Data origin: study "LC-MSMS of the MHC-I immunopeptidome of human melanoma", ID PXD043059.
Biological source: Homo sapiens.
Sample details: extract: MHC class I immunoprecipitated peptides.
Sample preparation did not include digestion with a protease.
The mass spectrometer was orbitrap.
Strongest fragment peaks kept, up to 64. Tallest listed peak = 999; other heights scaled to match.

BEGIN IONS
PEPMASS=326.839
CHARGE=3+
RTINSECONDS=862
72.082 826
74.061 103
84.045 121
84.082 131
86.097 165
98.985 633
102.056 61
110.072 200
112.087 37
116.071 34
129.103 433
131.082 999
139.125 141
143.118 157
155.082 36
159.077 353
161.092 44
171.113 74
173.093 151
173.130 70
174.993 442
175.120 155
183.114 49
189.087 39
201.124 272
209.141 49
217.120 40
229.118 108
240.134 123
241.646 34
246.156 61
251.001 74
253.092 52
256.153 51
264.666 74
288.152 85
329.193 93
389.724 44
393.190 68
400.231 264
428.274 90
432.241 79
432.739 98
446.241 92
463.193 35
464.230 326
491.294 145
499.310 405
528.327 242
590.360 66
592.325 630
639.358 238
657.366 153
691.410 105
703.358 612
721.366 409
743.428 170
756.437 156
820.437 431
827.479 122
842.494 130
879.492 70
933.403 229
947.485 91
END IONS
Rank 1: SAVEKAM(ox)AR [99%]
Modifications: oxidation on M7; Molecular formula: C39H71N13O14S; Bond coverage: 8 of 8; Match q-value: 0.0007; Order not shown by the fragments: none
Peak assignments:
- y1, 175.120
- y2, 246.156
- y3, 393.190
- y4, 464.230
- y5, 592.325
- y6, 721.366
- y7, 820.437
- y8++, 446.241
- b2, 159.077
- y3-CH4SO, 329.193
- y4-CH4SO, 400.231
- y5-CH4SO, 528.327
- y5-NH3++, 288.152
- y6-CH4SO, 657.366
- y6-H2O, 703.358
- y7-CH4SO, 756.437
- y8-CH4SO, 827.479
- b3-H2O, 240.134
- a2, 131.082
- int. AV-CO, 143.118
- int. AV, 171.113
- int. VE-CO, 201.124
- int. VE, 229.118
- imm(V), 72.082
- imm(E-H2O), 84.045
- imm(K-NH3), 84.082
- imm(E), 102.056
- imm(R-NH3), 112.087